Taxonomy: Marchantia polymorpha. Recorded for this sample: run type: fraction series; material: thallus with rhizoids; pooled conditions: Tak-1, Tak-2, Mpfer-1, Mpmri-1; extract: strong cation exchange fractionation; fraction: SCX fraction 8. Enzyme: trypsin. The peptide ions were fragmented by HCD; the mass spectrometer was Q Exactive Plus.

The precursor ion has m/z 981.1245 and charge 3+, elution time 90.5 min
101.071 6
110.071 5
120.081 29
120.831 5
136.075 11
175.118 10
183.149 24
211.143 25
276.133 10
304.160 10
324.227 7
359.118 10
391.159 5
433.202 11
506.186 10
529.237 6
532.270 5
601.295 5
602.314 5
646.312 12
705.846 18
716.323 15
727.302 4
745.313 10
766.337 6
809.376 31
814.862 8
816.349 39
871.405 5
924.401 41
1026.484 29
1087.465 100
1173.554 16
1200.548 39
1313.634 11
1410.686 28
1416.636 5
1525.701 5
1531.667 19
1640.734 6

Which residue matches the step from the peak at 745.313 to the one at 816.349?
The peaks are 71.036 apart, matching alanine (A) with residue mass 71.037.

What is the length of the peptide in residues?
24 residues.

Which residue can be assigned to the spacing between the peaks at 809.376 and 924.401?
Spacing 115.025 -> aspartate (D), residue mass 115.027.

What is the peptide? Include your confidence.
{"YDIHSEAPLFQDDPLLYDYNVEER": "firm"}

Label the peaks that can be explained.
| m/z | ion |
|---|---|
| 101.071 | imm Q |
| 110.071 | imm H |
| 120.081 | imm F |
| 136.075 | imm Y |
| 175.118 | y1 |
| 183.149 | internal PL-28 |
| 211.143 | internal PL |
| 276.133 | internal FQ |
| 304.160 | y2 |
| 324.227 | internal PLL |
| 359.118 | internal QDD |
| 391.159 | internal FQD |
| 433.202 | y3 |
| 506.186 | internal FQDD |
| 529.237 | b4 |
| 532.270 | y4 |
| 601.295 | internal PLFQD |
| 602.314 | internal PLLYD |
| 646.312 | y5 |
| 705.846 | y11(2+) |
| 716.323 | internal PLFQDD |
| 727.302 | b6-18 |
| 745.313 | b6 |
| 766.337 | b13(2+) |
| 809.376 | y6 |
| 814.862 | b14(2+) |
| 816.349 | b7 |
| 871.405 | b15(2+) |
| 924.401 | y7 |
| 1026.484 | b9 |
| 1087.465 | y8 |
| 1173.554 | b10 |
| 1200.548 | y9 |
| 1313.634 | y10 |
| 1410.686 | y11 |
| 1416.636 | b12 |
| 1525.701 | y12 |
| 1531.667 | b13 |
| 1640.734 | y13 |

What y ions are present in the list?
y1, y2, y3, y4, y5, y6, y7, y8, y9, y10, y11, y12 and y13.

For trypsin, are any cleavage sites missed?
No, none.